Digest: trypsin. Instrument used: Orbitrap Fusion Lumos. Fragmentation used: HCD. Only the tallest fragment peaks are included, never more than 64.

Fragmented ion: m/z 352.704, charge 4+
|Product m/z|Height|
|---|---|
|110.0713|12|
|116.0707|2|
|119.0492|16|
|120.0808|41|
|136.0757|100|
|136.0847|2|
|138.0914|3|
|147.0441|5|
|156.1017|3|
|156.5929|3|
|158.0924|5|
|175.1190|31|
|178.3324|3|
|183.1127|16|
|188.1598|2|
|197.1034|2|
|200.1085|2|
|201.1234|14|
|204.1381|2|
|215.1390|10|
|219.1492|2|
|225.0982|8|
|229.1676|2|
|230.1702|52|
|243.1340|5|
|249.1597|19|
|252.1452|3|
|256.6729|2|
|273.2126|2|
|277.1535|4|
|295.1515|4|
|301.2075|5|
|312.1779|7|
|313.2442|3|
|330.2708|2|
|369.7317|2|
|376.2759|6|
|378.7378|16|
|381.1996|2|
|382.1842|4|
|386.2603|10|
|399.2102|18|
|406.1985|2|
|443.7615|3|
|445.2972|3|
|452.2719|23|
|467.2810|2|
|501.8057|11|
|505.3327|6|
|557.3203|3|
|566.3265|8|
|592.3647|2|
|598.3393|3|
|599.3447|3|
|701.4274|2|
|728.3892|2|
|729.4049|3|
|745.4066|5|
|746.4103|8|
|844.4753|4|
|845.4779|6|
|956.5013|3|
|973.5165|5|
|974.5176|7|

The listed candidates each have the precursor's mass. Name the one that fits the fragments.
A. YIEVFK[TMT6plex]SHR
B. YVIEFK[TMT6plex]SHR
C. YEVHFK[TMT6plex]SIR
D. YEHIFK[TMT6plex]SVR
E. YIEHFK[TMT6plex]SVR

A - YIEVFK[TMT6plex]SHR.

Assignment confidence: near certain
Assigned peaks: y1 (175.1190), y2 (312.1779), y2^2 (156.5929), y3 (399.2102), y3^2 (200.1085), y4^2 (378.7378), y5^2 (452.2719), y6^2 (501.8057), y7^2 (566.3265), b2 (277.1535), b3 (406.1985), y1-NH3 (158.0924), y2-NH3 (295.1515), y3-H2O (381.1996), y3-NH3 (382.1842), y4-H2O^2 (369.7317), y5-NH3^2 (443.7615), y7-H2O^2 (557.3203), a2 (249.1597), internal SH-CO (197.1034), internal IE-CO (215.1390), internal SH (225.0982), internal IE (243.1340), internal K[TMT6plex]S (445.2972), internal FK[TMT6plex] (505.3327), internal FK[TMT6plex]S (592.3647), immonium H (110.0713), immonium F (120.0808), immonium Y (136.0757), cleaved tag (230.1702)